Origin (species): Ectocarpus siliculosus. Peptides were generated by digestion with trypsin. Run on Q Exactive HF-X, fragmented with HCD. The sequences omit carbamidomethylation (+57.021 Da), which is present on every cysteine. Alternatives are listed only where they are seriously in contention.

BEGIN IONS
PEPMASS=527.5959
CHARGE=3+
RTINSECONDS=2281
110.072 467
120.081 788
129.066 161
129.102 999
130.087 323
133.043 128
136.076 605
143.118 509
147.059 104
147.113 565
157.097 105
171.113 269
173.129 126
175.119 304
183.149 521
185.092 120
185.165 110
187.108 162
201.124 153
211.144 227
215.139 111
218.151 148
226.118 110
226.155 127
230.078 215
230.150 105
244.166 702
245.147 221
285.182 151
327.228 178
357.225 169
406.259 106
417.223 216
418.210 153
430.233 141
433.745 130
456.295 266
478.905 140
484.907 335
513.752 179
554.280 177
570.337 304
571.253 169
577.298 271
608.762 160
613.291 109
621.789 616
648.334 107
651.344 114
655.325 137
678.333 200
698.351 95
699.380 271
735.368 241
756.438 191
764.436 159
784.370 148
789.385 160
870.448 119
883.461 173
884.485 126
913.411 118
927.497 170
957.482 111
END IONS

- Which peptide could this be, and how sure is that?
  * GAPLTDLEETHGGQR, secure

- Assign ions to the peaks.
  110.072 [imm(H)], 129.066 [b2], 175.119 [y1], 226.118 [b3], 417.223 [y4], 484.907 [y13+++], 513.752 [y9++], 554.280 [y5], 621.789 [y11++], 655.325 [y6], 678.333 [y12++], 784.370 [y7], 913.411 [y8]